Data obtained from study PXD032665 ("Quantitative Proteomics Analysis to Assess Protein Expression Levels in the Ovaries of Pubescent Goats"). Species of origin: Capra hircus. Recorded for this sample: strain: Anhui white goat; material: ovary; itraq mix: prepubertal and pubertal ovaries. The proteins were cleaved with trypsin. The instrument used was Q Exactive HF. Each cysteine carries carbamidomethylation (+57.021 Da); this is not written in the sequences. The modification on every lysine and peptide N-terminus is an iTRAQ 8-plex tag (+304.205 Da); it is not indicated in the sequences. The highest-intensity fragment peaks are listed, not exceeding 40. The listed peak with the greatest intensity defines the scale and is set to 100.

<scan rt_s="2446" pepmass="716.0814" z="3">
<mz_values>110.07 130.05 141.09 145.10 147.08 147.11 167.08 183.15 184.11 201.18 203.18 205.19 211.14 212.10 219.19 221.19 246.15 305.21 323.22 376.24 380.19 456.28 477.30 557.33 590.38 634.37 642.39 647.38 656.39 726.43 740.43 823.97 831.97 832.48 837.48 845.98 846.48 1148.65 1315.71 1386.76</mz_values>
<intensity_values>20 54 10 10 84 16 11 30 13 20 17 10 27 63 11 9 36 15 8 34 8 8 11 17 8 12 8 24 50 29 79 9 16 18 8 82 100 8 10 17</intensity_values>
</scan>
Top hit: ATLAQRPAPTPAPNPLVQ
Conf.: 0.99
Elemental formula: C89[13C]7H160N27[15N]O27 | Mass error: +0.5 ppm | Bonds covered: 9 of 17 | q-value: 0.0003 | From protein: MYG1 exonuclease (MYG1, A0A452G852) | Residues: 364-381 | Taxon: Capra hircus | Observed mass: 2145.222 Da
Fragment assignments: b(14)++ isotope at 846.48; y(1) at 147.08; b(14)++ at 845.98; b(12)++ at 740.43; int. PN at 212.10; y(1)-NH3 at 130.05; b(10)++ at 656.39; y(2) at 246.15; b(1) at 376.24; int. PL-CO at 183.15; int. PL at 211.14; b(10)-H2O++ at 647.38; b(8)++ at 557.33; int. PN-CO at 184.11; b(2) at 477.30; b(3) at 590.38; b(14)-NH3++ at 837.48; y(4) at 456.28; int. PAPN at 380.19